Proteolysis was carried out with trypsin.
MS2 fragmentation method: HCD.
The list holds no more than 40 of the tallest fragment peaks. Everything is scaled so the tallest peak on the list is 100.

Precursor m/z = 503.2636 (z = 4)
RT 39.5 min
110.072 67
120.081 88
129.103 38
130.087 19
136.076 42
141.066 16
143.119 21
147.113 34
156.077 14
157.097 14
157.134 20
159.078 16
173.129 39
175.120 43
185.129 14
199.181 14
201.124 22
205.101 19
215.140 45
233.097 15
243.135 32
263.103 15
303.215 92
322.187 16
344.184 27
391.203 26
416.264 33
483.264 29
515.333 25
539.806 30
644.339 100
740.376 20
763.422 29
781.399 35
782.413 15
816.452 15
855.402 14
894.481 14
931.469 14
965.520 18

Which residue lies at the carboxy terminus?
Arginine [R].

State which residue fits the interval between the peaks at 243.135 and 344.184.
The spacing of 101.049 matches threonine (T), whose residue mass is 101.048.

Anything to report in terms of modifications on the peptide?
No modifications to list.

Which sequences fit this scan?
{"IETMLGDTAIAIHPEDKR": "99%"}

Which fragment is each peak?
y1 +R: 175.12
y2 +K: 303.22
y5 +PED: 644.34
y6 +H: 781.40
y6 2+: 391.20
y7 +I: 894.48
y8 +A: 965.52
y8 2+: 483.26
y9 2+ +I: 539.81
b2 +IE: 243.14
b3 +T: 344.18
a2: 215.14
internal AI-CO: 157.13
internal AI: 185.13
internal TM-CO: 205.10
internal TM: 233.10
internal AIH: 322.19
imm H: 110.07

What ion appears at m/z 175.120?
Ion y1 is the peak at m/z 175.120: the last residue (R), charge 1+.